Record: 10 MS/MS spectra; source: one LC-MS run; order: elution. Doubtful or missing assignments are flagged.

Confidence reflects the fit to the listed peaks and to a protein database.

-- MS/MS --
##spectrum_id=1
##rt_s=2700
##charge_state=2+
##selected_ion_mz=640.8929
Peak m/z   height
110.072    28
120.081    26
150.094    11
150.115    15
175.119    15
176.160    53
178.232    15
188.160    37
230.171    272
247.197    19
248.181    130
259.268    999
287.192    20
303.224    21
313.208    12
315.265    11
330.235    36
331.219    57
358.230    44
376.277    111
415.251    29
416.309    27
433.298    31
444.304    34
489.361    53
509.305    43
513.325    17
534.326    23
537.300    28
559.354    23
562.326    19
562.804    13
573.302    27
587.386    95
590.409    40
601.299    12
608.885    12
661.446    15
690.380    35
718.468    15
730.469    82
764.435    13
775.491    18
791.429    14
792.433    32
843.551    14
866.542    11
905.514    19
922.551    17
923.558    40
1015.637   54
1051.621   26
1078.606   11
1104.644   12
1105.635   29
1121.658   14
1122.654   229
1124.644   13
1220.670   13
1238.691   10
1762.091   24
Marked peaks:
376.277 y1 +K[TMT6plex]
489.361 y2 +L
590.409 y3 +T
718.468 y4 +Q
922.551 y6 +GF
358.230 b1 +[TMT6plex]-Q
415.251 b2 +G
562.326 b3 +F
690.380 b4 +Q
791.429 b5 +T
330.235 a1
534.326 a3
120.081 Imm-F
230.171 intact tag
792.433 b5+i
923.558 y6+i
First choice: [TMT6plex]-QGFQTLK[TMT6plex] selected as M+1 (0.85); or other (0.15)
Bond coverage: 6 of 6
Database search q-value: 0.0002
From protein: L-Ala-D/L-Glu epimerase (ykfB, O34508)
Taxon: Bacillus subtilis

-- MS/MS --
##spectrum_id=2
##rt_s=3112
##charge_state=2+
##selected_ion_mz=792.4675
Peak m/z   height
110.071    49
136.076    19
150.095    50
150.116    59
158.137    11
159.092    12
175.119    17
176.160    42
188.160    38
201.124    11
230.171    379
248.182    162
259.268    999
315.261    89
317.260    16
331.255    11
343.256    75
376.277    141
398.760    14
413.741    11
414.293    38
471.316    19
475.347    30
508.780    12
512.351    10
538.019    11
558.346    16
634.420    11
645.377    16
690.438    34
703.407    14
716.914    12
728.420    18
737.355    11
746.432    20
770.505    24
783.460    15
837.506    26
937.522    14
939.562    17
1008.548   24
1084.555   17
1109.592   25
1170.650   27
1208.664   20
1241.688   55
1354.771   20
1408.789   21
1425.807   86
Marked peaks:
376.277 y1 +K[TMT6plex]
475.347 y2 +V
690.438 y5 +GGT
837.506 y6 +F
343.256 b1 +[TMT6plex]-I
414.293 b2 +A
471.316 b3 +G
558.346 b4 +S
645.377 b5 +S
746.432 b6 +T
728.420 b6-18
315.261 a1
783.460 precursor-17(2+)
230.171 intact tag
First choice: [TMT6plex]-IAGSSTFGGTVK[TMT6plex] selected as M+1 (0.99)
Bond coverage: 9 of 11
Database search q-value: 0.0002
From protein: Uncharacterized protein YhbE (yhbE, P39132)
Taxon: Bacillus subtilis

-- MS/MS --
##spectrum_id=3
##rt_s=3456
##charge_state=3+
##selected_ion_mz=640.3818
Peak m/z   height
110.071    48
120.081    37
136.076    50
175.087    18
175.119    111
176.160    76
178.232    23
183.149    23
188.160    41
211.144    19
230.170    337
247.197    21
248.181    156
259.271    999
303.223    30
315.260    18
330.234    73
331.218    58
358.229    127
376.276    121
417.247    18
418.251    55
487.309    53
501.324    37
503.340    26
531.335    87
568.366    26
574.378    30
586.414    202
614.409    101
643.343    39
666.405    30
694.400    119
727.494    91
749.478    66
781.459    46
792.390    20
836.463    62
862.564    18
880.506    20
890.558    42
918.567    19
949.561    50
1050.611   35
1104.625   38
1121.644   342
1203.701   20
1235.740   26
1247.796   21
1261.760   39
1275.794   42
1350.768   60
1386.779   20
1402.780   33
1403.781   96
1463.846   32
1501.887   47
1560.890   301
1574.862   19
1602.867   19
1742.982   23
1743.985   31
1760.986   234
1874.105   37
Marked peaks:
175.119 y1 +R
417.247 y3 +LE
643.343 y5 +PE
358.229 b1 +[TMT6plex]-Q
568.366 b3 +PL
330.234 a1
120.081 Imm-F
230.170 intact tag
First choice: [TMT6plex]-QPLFTTK[TMT6plex]PELER selected as M+2 (0.65); or other (0.35)

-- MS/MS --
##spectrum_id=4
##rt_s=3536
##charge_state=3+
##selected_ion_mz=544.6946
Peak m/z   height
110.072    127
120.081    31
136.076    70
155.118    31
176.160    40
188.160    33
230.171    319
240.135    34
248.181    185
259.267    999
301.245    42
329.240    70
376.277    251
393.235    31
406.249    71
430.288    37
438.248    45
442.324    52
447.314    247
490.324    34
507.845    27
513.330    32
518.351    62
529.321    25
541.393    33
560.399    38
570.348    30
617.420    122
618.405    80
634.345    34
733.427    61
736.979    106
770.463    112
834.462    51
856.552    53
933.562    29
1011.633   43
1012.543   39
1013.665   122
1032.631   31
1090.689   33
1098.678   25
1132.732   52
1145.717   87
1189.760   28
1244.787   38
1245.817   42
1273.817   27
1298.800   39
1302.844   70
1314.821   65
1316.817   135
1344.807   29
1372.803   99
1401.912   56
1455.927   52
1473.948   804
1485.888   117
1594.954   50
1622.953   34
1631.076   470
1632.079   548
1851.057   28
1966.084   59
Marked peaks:
376.277 y1 +K[TMT6plex]
618.405 y3 +LE
733.427 y4 +D
1090.689 y5 +K[TMT6plex]
1189.760 y6 +V
1302.844 y7 +L
329.240 b1 +[TMT6plex]-V
442.324 b2 +L
541.393 b3 +V
301.245 a1
1631.076 precursor
230.171 intact tag
1632.079 precursor+i
First choice: [TMT6plex]-VLVK[TMT6plex]DLEK[TMT6plex] selected as M+1 (0.90)
Bond coverage: 6 of 7
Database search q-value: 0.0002
From protein: Homoserine dehydrogenase (hom, P19582)
Taxon: Bacillus subtilis

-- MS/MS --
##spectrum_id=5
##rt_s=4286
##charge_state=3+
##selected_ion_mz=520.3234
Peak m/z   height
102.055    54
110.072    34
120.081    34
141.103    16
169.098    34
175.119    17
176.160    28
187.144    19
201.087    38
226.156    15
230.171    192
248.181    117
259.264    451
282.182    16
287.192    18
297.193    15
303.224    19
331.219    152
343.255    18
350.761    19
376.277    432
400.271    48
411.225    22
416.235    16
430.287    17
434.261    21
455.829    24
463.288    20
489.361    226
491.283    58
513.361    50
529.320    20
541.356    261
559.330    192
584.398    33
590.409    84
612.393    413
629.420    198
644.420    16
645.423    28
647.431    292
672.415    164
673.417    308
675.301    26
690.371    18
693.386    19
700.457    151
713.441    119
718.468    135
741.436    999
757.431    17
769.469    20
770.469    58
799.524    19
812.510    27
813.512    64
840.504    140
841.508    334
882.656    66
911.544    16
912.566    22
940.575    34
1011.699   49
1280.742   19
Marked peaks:
376.277 y1 +K[TMT6plex]
489.361 y2 +L
590.409 y3 +T
647.431 y4 +G
718.468 y5 +A
331.219 b1 +[TMT6plex]-T
541.356 b3 +PL
612.393 b4 +A
741.436 b5 +E
840.504 b6 +V
911.544 b7 +A
287.192 y3-17(2+)
629.420 y4-18
700.457 y5-18
799.524 y6-18
303.224 a1
513.361 a3
584.398 a4
713.441 a5
812.510 a6
201.087 int. AE
282.182 int. PLA
411.225 int. PLAE
102.055 Imm-E
230.171 intact tag
813.512 a6+i
841.508 b6+i
First choice: [TMT6plex]-TPLAEVAGTLK[TMT6plex] selected as M+1 (0.99)
Bond coverage: 9 of 10
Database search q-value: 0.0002
From protein: Uncharacterized oxidoreductase YccK (yccK, P46905)
Taxon: Bacillus subtilis

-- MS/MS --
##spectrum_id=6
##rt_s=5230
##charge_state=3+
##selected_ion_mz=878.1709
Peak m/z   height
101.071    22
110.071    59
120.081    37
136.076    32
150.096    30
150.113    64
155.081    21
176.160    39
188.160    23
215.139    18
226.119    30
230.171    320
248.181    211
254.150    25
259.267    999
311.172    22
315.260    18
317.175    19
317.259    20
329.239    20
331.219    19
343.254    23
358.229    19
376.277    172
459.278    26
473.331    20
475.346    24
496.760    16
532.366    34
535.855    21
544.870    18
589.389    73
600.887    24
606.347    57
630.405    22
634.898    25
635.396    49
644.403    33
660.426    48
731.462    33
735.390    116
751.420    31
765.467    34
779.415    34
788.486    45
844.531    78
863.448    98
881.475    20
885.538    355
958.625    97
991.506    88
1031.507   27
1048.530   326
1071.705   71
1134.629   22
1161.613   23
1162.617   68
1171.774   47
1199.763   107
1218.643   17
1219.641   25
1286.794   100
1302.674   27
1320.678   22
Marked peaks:
376.277 y1 +K[TMT6plex]
475.346 y2 +V
532.366 y3 +G
589.389 y4 +G
660.426 y5 +A
731.462 y6 +A
788.486 y7 +G
885.538 y8 +P
358.229 b1 +[TMT6plex]-Q
459.278 b2 +T
606.347 b3 +F
735.390 b4 +E
863.448 b5 +Q
991.506 b6 +Q
1048.530 b7 +G
1161.613 b8 +I
1218.643 b9 +G
1031.507 b7-17
226.119 int. PGA
254.150 int. VPG
101.071 Imm-Q
120.081 Imm-F
230.171 intact tag
1162.617 b8+i
1219.641 b9+i
First choice: [TMT6plex]-QTFEQQGIGTLLTVPGAAGGVK[TMT6plex] selected as M+2 (0.99)
Bond coverage: 17 of 21
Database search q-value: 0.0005
From protein: Purine biosynthesis transcriptional repressor PurR (purR, P37551)
Taxon: Bacillus subtilis

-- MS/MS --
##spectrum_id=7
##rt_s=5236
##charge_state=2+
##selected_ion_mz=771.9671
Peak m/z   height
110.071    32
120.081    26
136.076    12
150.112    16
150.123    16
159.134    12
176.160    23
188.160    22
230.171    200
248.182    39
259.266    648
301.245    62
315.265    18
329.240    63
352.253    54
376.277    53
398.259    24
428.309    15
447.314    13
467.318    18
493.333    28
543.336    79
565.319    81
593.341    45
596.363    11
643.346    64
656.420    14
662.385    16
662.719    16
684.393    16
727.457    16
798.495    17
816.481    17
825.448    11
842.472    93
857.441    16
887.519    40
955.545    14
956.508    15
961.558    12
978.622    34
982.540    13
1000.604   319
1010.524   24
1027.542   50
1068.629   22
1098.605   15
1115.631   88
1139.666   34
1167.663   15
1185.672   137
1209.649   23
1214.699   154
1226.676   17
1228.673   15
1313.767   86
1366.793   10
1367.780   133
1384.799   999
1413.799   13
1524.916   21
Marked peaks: no ion series assigned
First choice: unassigned

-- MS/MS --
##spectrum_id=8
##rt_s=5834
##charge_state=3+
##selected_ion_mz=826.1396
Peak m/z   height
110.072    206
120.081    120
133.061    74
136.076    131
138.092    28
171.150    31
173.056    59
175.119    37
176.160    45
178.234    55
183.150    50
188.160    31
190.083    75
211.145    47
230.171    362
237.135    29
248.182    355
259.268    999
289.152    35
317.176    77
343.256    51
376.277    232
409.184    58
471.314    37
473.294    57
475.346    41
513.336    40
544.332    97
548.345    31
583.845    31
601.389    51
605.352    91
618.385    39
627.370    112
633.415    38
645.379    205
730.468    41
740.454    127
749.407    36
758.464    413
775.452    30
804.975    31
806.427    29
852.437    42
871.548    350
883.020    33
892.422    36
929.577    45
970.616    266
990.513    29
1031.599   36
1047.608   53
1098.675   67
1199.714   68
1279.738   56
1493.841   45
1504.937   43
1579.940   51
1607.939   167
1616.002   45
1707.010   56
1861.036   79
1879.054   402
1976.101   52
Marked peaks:
133.061 y1 +N
190.083 y2 +G
289.152 y3 +V
473.294 b3 +[TMT6plex]-GSV
544.332 b4 +A
645.379 b5 +T
758.464 b6 +L
871.548 b7 +L
970.616 b8 +V
1098.675 b9 +Q
1199.714 b10 +T
1607.939 b14
1707.010 b15 +V
1879.054 b17 +GD
1976.101 b18 +P
173.056 y2-17
627.370 b5-18
740.454 b6-18
1861.036 b17-18
730.468 a6
1579.940 a14
183.150 int. PI-28
211.145 int. PI
237.135 int. HV
409.184 int. HVGD
110.072 Imm-H
230.171 intact tag
First choice: [TMT6plex]-GSVATLLVQTGTLHVGDPIVVGN (0.99)
Bond coverage: 15 of 22
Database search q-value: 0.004
From protein: Translation initiation factor IF-2 (infB, P17889)
Taxon: Bacillus subtilis

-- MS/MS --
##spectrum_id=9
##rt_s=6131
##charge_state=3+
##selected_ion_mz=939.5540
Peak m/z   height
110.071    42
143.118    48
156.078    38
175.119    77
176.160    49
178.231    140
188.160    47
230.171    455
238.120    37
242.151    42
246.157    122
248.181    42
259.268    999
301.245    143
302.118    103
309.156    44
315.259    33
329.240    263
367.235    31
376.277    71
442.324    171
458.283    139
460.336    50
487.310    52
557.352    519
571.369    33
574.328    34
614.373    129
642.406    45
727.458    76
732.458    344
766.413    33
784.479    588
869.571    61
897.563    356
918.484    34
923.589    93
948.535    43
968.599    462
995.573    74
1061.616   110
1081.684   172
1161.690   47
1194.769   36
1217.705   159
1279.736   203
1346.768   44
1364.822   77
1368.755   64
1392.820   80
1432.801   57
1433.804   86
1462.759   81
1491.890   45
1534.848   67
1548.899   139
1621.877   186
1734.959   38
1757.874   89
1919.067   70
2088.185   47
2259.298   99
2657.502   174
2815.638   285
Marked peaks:
175.119 y1 +R
246.157 y2 +A
732.458 y4 +K[TMT6plex]E
948.535 y6 +TD
1061.616 y7 +L
1217.705 y9 +GV
1432.801 y11 +SQ
2088.185 y18
329.240 b1 +[TMT6plex]-V
442.324 b2 +L
557.352 b3 +N[Deamidated]
614.373 b4 +G
727.458 b5 +L
784.479 b6 +G
897.563 b7 +I
968.599 b8 +A
1081.684 b9 +I
1194.769 b10 +I
301.245 a1
869.571 a7
242.151 int. GIA
487.310 int. K[TMT6plex]E
230.171 intact tag
1433.804 y11+i
First choice: [TMT6plex]-VLN[Deamidated]GLGIAIISTSQGVLTDK[TMT6plex]EAR selected as M+2 (0.90)
Bond coverage: 17 of 22
From protein: Small ribosomal subunit protein uS8 (rpsH, P12879)
Taxon: Bacillus subtilis

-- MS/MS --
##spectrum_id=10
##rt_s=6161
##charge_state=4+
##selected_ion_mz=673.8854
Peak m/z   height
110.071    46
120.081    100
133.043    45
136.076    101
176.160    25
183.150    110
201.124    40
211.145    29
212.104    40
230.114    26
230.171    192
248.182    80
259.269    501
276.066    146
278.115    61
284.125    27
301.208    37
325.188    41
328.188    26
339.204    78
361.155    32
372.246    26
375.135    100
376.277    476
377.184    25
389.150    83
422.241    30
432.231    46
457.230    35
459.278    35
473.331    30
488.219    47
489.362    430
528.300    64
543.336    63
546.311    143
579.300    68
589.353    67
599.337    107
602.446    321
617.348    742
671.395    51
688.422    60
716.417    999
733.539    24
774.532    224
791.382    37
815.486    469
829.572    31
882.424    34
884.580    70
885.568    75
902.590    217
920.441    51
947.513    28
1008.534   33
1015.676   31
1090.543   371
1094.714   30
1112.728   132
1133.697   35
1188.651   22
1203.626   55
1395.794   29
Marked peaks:
376.277 y1 +K[TMT6plex]
489.362 y2 +L
602.446 y3 +L
774.532 y5 +TA
902.590 y6 +Q
1015.676 y7 +I
1112.728 y8 +P
301.208 b1 +[TMT6plex]-A
372.246 b2 +A
459.278 b3 +S
546.311 b4 +S
617.348 b5 +A
716.417 b6 +V
815.486 b7 +V
1090.543 b9 +C[Carbamidomethyl]D
1203.626 b10 +I
884.580 y6-18
885.568 y6-17
1094.714 y8-18
528.300 b4-18
599.337 b5-18
589.353 a5
688.422 a6
183.150 int. PI-28
211.145 int. PI
212.104 int. NP
230.114 int. QT
276.066 int. C[Carbamidomethyl]D
278.115 int. YN
325.188 int. NPI
328.188 int. DIV
339.204 int. PIQ
375.135 int. VC[Carbamidomethyl]D
377.184 int. VYN
389.150 int. C[Carbamidomethyl]DI
488.219 int. VC[Carbamidomethyl]DI
133.043 Imm-C(cam)
136.076 Imm-Y
230.171 intact tag
First choice: [TMT6plex]-AASSAVVC[Carbamidomethyl]DIVYNPIQTALLK[TMT6plex] selected as M+1 (0.95)
Bond coverage: 16 of 20
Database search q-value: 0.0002
From protein: Shikimate dehydrogenase (NADP(+)) (aroE, P54374)
Taxon: Bacillus subtilis

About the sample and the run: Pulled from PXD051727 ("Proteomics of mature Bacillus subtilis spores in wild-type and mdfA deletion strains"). Sample from Bacillus subtilis PY79. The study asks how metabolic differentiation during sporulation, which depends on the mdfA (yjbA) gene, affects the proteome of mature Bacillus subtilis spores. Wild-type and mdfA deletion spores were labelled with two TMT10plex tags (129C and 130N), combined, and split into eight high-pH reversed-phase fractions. Sample details: strain: PY79; material: mature spores; extract: high pH reversed-phase peptide fraction; fraction: 6. Proteolysis: trypsin. Measured on Orbitrap Fusion.